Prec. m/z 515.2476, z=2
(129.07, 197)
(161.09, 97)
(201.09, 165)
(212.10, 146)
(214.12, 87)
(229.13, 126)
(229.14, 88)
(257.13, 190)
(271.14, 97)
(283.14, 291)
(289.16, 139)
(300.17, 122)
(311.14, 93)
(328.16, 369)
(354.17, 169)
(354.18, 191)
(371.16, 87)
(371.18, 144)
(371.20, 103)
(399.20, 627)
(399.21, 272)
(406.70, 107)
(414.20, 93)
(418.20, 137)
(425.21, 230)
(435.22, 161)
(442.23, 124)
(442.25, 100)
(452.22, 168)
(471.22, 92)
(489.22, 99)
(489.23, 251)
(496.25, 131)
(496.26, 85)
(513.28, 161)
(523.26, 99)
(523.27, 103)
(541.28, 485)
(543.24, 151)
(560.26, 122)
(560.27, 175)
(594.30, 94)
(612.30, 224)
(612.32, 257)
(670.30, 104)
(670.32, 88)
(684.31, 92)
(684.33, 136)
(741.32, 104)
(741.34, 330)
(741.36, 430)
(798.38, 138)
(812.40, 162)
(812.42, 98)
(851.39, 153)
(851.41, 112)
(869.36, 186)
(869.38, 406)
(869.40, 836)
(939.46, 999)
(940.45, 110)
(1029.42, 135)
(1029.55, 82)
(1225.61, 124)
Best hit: AGGAAAAAAEAGAA
Chance of being right: 99%
Elemental formula: C41H68N14O17 | Monoisotopic mass: 1028.4887 Da | Precursor mass error: -7.8 ppm | Matched intensity: 48% | Bonds covered: 11 of 13 | Protein match: Myristoylated alanine-rich C-kinase substrate (MARCKS, P29966) | Protein positions: 197-210 | Precursor neutral mass: 1028.481 Da
Peak assignments: 161.09 (y(2)); 289.16 (y(4)); 418.20 (y(5)); 489.23 (y(6)); 560.27 (y(7)); 129.07 (b(2)); 257.13 (b(4)); 328.16 (b(5)); 399.20 (b(6)); 541.28 (b(8)); 612.32 (b(9)); 741.36 (b(10)); 812.40 (b(11)); 869.40 (b(12)); 940.45 (b(13)); 471.22 (y(6)-H2O); 684.33 (y(9)-H2O); 452.22 (b(7)-H2O); 523.26 (b(8)-H2O); 594.30 (b(9)-H2O); 851.41 (b(12)-H2O); 229.13 (a(4)); 300.17 (a(5)); 371.20 (a(6)); 513.28 (a(8)); 201.09 (int. AE); 214.12 (int. AAA)

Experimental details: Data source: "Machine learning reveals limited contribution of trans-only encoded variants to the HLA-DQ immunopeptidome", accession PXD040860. The sample derives from Homo sapiens. Conditions of this sample: run type: fraction series; strain: IHW09090; material: HLA-homozygous B lymphoblastoid cells; medium: RPMI with 15% fetal bovine serum and sodium pyruvate; extract: HLA-DQ-bound peptides (SPVL3 antibody affinity eluate); fraction: RP-HPLC fraction 15. Protease: none. For these measurements the instrument was TripleTOF 5600.